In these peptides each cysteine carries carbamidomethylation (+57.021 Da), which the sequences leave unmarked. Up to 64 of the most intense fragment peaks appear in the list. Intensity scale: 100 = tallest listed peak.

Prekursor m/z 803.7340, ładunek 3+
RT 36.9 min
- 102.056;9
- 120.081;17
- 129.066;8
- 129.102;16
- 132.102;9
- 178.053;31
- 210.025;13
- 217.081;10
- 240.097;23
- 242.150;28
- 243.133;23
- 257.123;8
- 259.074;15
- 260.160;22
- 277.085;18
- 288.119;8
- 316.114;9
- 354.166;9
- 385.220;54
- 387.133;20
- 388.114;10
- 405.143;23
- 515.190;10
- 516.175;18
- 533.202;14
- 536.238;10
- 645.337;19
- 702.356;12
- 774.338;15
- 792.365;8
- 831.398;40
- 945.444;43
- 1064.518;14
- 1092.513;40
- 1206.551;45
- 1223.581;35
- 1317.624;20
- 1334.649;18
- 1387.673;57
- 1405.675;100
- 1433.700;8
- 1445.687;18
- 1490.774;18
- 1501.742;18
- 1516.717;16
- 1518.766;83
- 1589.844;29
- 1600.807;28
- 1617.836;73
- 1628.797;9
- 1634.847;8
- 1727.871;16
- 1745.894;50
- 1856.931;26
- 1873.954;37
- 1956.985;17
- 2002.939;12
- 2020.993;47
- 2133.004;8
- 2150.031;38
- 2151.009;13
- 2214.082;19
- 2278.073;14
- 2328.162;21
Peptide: RVEPYGENFNKALVQQM[Oxidation]EQL
ID confidence: near certain
Other candidates: none
PTMs: oxidation on M17; Molecular formula: C105H165N29O34S; Theoretical neutral mass: 2408.1794 Da; Precursor error: +0.3 ppm; Intensity explained: 79%; Bonds covered: 16 of 19; From protein: Apolipoprotein A-IV (APOA4, P06727); Organism: Homo sapiens; Neutral mass: 2408.180 Da; Stretches of unproven order: R1-E3, P4-Y5
Marked peaks: {"102.056": "Imm-E", "120.081": "b2-NH3++", "132.102": "y1", "242.150": "y2-H2O", "243.133": "y2-NH3", "257.123": "int(QQ)", "259.074": "int(M[Oxidation]E-H2O)", "260.160": "y2", "277.085": "int(M[Oxidation]E)", "385.220": "b3", "387.133": "int(QM[Oxidation]E-H2O)", "405.143": "int(QM[Oxidation]E)", "533.202": "int(QQM[Oxidation]E)", "536.238": "y4", "645.337": "b5", "702.356": "b6", "774.338": "y6-H2O", "831.398": "b7", "945.444": "b8", "1064.518": "a9", "1092.513": "b9", "1206.551": "b10", "1317.624": "b11-NH3", "1334.649": "b11", "1387.673": "b12-H2O", "1405.675": "b12", "1490.774": "a13", "1501.742": "b13-NH3", "1518.766": "b13", "1589.844": "a14", "1600.807": "b14-NH3", "1617.836": "b14", "1727.871": "b15-H2O", "1745.894": "b15", "1856.931": "b16-NH3", "1873.954": "b16", "1956.985": "b17-CH4SO", "2020.993": "b17", "2133.004": "b18-NH3", "2150.031": "b18", "2214.082": "b19-CH4SO", "2278.073": "b19"}

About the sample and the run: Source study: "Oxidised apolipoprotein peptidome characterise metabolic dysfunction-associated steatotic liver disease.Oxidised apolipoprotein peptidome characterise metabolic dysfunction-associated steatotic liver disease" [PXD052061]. The sample under study is from Homo sapiens. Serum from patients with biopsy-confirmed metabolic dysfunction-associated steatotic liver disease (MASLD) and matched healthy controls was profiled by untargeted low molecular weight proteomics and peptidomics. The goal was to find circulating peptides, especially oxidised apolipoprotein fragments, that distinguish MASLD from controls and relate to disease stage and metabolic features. Conditions of this sample: material: serum. The samples were not digested with a protease. The mass spectrometer was Q Exactive.